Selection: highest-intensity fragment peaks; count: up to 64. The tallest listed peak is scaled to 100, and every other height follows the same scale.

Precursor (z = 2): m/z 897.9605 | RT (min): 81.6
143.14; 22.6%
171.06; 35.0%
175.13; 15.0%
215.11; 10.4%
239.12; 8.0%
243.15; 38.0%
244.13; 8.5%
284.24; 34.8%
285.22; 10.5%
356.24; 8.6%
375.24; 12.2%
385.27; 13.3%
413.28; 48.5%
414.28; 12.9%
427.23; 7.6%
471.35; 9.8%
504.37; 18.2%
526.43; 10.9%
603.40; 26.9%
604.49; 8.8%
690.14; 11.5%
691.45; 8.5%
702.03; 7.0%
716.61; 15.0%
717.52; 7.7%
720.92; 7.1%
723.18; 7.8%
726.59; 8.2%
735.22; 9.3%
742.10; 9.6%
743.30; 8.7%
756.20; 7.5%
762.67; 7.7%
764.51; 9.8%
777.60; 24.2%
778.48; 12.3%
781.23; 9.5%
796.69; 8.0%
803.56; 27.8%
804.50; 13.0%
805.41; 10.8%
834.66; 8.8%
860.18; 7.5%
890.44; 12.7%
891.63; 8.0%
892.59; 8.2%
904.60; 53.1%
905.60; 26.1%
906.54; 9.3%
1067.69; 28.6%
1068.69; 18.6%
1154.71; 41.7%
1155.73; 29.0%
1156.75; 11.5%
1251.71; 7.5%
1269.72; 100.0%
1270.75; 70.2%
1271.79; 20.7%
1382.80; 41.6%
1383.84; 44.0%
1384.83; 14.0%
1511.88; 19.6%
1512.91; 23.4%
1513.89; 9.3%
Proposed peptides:
#1 AVLEIDSYTSIVEAER (confidence 99%)
PTMs: none
Precursor error: +1.0 ppm
Intensity explained: 67%
What each peak is: 143.14 = a2, 171.06 = b2, 175.13 = y1, 284.24 = b3, 375.24 = y3, 385.27 = a4, 413.28 = b4, 414.28 = b4 isotope, 504.37 = y4, 526.43 = b5, 603.40 = y5, 604.49 = y5 isotope, 716.61 = y6, 717.52 = y6 isotope, 803.56 = y7, 804.50 = y7 isotope, 904.60 = y8, 905.60 = y8 isotope, 1067.69 = y9, 1068.69 = y9 isotope, 1154.71 = y10, 1155.73 = y10 isotope, 1251.71 = y11-H2O, 1269.72 = y11, 1270.75 = y11 isotope, 1382.80 = y12, 1383.84 = y12 isotope, 1511.88 = y13

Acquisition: This sample is of Toxoplasma gondii origin. The protease used was trypsin. Instrument: Orbitrap Eclipse. Fragments were measured at unit resolution, so match them within 0.5 m/z.